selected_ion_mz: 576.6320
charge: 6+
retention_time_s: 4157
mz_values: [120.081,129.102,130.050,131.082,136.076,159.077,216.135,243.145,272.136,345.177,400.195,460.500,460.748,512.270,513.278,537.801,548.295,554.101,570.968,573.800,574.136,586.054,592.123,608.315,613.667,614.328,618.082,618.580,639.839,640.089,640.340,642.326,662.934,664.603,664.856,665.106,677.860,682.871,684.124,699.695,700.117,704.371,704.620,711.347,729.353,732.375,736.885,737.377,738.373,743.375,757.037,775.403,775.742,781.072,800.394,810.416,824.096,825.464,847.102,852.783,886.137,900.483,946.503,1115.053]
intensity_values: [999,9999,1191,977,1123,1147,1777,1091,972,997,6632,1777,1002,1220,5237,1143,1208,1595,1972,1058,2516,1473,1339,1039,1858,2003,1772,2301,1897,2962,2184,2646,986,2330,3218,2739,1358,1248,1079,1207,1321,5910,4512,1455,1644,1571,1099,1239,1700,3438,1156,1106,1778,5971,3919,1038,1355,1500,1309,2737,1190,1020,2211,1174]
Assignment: DRQIESAVSKLMEETRQEHLKEEERKQK [90%]
Chemical formula: C143H244N46O51S | Theoretical neutral mass: 3453.7634 Da | Matched intensity: 42% | Precursor neutral mass: 3453.748 Da | Residues the ladder does not order: D1-R2, S9-K10, T15-L20, E22-K28
Peak annotations: 129.10 -> y1-H2O, 400.20 -> b3, 781.07 -> y18 3+, 513.28 -> b4, 800.39 -> b7, 743.38 -> y17 3+, 852.78 -> y20 3+, 642.33 -> b5, 946.50 -> y7, 614.33 -> a5, 613.67 -> y14 3+, 729.35 -> b6, 711.35 -> b6-H2O, 699.70 -> y16 3+, 537.80 -> y8 2+, 573.80 -> precursor-NH3 6+, 345.18 -> int(SAVS), 272.14 -> b2

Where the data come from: The sample analysed here came from Trichoplusia ni. Recorded for this sample: strain: High Five cells; material: purified recombinant human UBR4/KCMF1/CALM1 complex with copurified insect proteins; extract: HisTrap affinity and size-exclusion purification. Cleavage enzyme: Asp-N. MS instrument: Orbitrap Exploris 480 | fragmentation: HCD.